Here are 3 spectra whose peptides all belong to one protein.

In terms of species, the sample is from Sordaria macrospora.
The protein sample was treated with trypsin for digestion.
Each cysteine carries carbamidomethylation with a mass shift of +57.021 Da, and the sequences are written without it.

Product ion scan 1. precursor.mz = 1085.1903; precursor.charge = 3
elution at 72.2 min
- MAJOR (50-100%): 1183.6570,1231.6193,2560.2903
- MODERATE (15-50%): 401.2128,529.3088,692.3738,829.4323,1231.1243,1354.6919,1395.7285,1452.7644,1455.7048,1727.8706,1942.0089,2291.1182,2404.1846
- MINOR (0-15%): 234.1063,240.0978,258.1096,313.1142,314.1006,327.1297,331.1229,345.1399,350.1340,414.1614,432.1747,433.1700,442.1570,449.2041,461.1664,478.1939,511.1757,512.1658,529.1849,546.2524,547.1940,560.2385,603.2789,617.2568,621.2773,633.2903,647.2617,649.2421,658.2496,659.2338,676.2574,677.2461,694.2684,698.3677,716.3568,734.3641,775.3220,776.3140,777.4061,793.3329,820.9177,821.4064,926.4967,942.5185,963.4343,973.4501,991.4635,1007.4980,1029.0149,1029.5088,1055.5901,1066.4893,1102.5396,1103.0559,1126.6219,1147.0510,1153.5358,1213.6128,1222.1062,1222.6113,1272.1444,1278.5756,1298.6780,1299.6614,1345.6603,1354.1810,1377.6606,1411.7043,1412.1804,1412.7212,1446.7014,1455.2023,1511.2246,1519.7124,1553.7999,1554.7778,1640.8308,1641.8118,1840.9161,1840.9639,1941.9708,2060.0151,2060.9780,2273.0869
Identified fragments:
401.2128 y3
529.3088 y4
692.3738 y5
829.4323 y6
942.5185 y7
1055.5901 y8
1126.6219 y9
1183.6570 y10
1298.6780 y11
1395.7285 y12
698.3677 y12++
1452.7644 y13
1553.7999 y14
777.4061 y14++
1640.8308 y15
820.9177 y15++
1727.8706 y16
1840.9639 y17
1942.0089 y18
1029.0149 y19++
1102.5396 y20++
2291.1182 y21
2404.1846 y22
1231.1243 y23++
2560.2903 y24
1354.1810 y25++
1411.7043 y26++
1455.2023 y27++
345.1399 b3
432.1747 b4
547.1940 b5
694.2684 b6
793.3329 b7
963.4343 b9
2273.0869 y21-H2O
1222.1062 y23-H2O++
1222.6113 y23-NH3++
1272.1444 y24-NH3++
1345.6603 y25-NH3++
1446.7014 y27-NH3++
327.1297 b3-H2O
414.1614 b4-H2O
529.1849 b5-H2O
676.2574 b6-H2O
677.2461 b6-NH3
775.3220 b7-H2O
776.3140 b7-NH3
240.0978 internal EQ-H2O
258.1096 internal EQ
313.1142 internal QSD-H2O
331.1229 internal QSD
350.1340 internal SDF
449.2041 internal SDFV
478.1939 internal QSDF
1354.6919 y25++ isotope
Sequence: SEQSDFVGLSFDTISSTGPN(deam)GAIIHYKPER
Confidence in the match: 99%

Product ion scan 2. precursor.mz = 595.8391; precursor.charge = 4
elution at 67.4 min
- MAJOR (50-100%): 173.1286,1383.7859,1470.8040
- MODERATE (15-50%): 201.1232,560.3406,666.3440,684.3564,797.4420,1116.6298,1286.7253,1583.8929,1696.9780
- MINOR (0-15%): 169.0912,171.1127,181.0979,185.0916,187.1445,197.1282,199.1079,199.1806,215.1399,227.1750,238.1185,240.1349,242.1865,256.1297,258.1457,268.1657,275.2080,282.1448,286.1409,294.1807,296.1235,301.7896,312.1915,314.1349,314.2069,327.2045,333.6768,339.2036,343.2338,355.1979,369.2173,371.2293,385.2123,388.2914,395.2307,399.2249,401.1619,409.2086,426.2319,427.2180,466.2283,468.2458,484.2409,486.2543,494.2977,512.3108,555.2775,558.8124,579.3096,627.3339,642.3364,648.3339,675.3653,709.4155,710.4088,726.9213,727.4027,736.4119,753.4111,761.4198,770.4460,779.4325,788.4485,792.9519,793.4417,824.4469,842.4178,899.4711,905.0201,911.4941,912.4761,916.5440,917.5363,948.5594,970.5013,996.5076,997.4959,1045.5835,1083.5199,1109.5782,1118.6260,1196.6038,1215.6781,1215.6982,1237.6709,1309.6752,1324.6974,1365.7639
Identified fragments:
275.2080 y2
388.2914 y3
560.3406 y5
675.3653 y6
788.4485 y7
916.5440 y8
1045.5835 y9
1116.6298 y10
558.8124 y10++
1215.6982 y11
1286.7253 y12
1383.7859 y13
1470.8040 y14
1583.8929 y15
1696.9780 y16
727.4027 y21+++
201.1232 b2
258.1457 b3
371.2293 b4
486.2543 b5
684.3564 b7
797.4420 b8
770.4460 y7-H2O
1365.7639 y13-H2O
240.1349 b3-H2O
468.2458 b5-H2O
666.3440 b7-H2O
779.4325 b8-H2O
173.1286 a2
343.2338 a4
171.1127 internal GI
181.0979 internal PT-H2O
185.0916 internal SP
187.1445 internal TL-CO
197.1282 internal TL-H2O
199.1079 internal PT
199.1806 internal LI-CO
215.1399 internal TL
227.1750 internal LI
238.1185 internal SPA-H2O
242.1865 internal KL
256.1297 internal SPA
268.1657 internal PAV
286.1409 internal GID
294.1807 internal PTL-H2O
296.1235 internal DPT-H2O
312.1915 internal PTL
314.1349 internal DPT
314.2069 internal LIS
339.2036 internal PAVA
355.1979 internal SPAV
427.2180 internal IDPT
512.3108 internal PTLIS
Sequence: TVGIDPTLISPAVAEKLN(deam)GDIKK
Confidence in the match: 99%

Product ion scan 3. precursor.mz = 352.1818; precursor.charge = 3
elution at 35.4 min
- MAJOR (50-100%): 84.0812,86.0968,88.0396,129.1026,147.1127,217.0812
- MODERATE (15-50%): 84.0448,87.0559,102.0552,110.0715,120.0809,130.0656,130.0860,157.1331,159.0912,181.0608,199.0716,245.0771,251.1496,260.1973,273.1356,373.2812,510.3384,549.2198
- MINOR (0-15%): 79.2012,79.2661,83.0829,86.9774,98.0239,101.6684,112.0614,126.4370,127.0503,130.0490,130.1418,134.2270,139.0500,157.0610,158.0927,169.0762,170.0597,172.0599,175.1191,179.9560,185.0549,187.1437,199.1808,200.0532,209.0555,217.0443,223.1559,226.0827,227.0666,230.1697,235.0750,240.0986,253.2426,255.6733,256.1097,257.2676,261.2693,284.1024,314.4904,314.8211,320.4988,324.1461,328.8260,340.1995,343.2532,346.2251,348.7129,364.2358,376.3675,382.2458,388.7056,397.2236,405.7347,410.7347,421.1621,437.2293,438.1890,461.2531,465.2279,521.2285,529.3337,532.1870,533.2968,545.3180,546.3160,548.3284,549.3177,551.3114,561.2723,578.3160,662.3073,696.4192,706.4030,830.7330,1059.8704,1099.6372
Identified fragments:
147.1127 y1
260.1973 y2
373.2812 y3
187.1437 y3++
510.3384 y4
255.6733 y4++
696.4192 y5
348.7129 y5++
405.7347 y6++
245.0771 b2
129.1026 y1-H2O
130.0860 y1-NH3
340.1995 y5-NH3++
397.2236 y6-NH3++
461.2531 y7-H2O++
227.0666 b2-H2O
88.0396 a1
217.0812 a2
223.1559 internal HL-CO
251.1496 internal HL
324.1461 internal WH
364.2358 internal HLL
437.2293 internal WHL
438.1890 internal NWH
84.0448 imm. E-H2O
84.0812 imm. K-NH3
86.0968 imm. L/I
87.0559 imm. N
102.0552 imm. E
110.0715 imm. H
159.0912 imm. W
Sequence: DENWHLLK
Confidence in the match: 99%

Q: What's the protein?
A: Probable Xaa-Pro aminopeptidase P (SMACR_08089, A0A8S8ZKU6).

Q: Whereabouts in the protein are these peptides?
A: DENWHLLK (152-159), TVGIDPTLISPAVAEKLNGDIKK (181-203), SEQSDFVGLSFDTISSTGPNGAIIHYKPER (438-467).

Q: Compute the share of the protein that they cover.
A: 9% of the protein: 61 of 685 residues.